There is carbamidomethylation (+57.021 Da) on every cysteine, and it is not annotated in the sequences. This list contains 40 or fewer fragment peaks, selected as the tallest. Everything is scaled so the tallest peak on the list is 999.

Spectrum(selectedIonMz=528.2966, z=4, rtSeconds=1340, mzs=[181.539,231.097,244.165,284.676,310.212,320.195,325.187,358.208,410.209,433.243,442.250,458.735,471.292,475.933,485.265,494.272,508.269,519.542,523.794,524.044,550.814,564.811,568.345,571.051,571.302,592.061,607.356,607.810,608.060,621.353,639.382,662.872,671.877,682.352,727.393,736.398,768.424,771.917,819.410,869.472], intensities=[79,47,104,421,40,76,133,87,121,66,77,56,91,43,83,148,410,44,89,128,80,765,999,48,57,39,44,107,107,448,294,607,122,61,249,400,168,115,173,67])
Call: RVAPEEHPVLLTEAPLNPK (prob. 99%)
PTMs: none
Elemental formula: C95H156N26O28
Calculated monoisotopic mass: 2109.1582 Da
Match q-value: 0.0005
Measured neutral mass: 2109.157 Da
Order not shown by the fragments: R1-E6, P18-K19
Peaks accounted for:
231.10 → internal TE
244.17 → y2
284.68 → y5²⁺
310.21 → internal PVL
320.20 → y6²⁺
325.19 → internal PLN
358.21 → y3
410.21 → b7²⁺
458.74 → b8²⁺
471.29 → y4
508.27 → b9²⁺
523.79 → precursor-H2O⁴⁺
524.04 → precursor-NH3⁴⁺
564.81 → b10²⁺
568.35 → y5
621.35 → b11²⁺
639.38 → y6
662.87 → b12-H2O²⁺
671.88 → b12²⁺
682.35 → b6
727.39 → b13-H2O²⁺
736.40 → b13²⁺
768.42 → y7
771.92 → b14²⁺
819.41 → b7
869.47 → y8

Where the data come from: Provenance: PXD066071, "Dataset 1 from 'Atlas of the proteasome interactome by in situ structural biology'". This one is from Homo sapiens. Sample conditions: treatment: in situ SDA crosslinking with UV; fraction: SEC fraction 7. Proteolytic enzyme: trypsin. Measurements were performed with Orbitrap Eclipse as the instrument.